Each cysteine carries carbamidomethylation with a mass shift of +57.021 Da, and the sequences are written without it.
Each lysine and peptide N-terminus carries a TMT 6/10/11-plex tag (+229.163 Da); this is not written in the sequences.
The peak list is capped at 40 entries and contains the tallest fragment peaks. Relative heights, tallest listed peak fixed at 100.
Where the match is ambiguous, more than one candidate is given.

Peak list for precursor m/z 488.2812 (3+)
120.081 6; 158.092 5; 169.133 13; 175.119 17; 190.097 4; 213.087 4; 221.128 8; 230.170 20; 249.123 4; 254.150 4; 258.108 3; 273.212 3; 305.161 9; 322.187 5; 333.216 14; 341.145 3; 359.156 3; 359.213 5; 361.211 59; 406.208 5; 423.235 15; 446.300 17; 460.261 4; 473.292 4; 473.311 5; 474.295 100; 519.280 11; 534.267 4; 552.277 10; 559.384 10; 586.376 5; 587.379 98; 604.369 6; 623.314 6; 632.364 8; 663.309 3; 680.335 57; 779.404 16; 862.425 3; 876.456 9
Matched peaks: y1 175.119 | y2 322.187 | y3 423.235 | y4 552.277 | y5 623.314 | y6 680.335 | y7 779.404 | y8 876.456 | b1 361.211 | b2 474.295 | b3 587.379 | y1-NH3 158.092 | y2-NH3 305.161 | y3-NH3 406.208 | y4-H2O 534.267 | y6-NH3 663.309 | a1 333.216 | a2 446.300 | a3 559.384 | int(TF-CO) 221.128 | int(TF) 249.123 | int(PVG) 254.150 | int(GAE) 258.108 | int(GAET) 359.156 | imm(F) 120.081 | cleaved tag 230.170
Top hit: MILPVGAETFR
Posterior probability: 99%
Not ruled out: none
Mods: only the fixed ones; Chemical formula: C64[13C]4H112N15[15N]O17S; Cleavage: one end was not made by the enzyme; Residues whose order the peaks leave open: none

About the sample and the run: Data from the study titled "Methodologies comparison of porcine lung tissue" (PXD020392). The material is from Sus scrofa domesticus. The digesting enzyme was trypsin. Mass spectrometer Orbitrap Fusion Lumos, fragmentation HCD.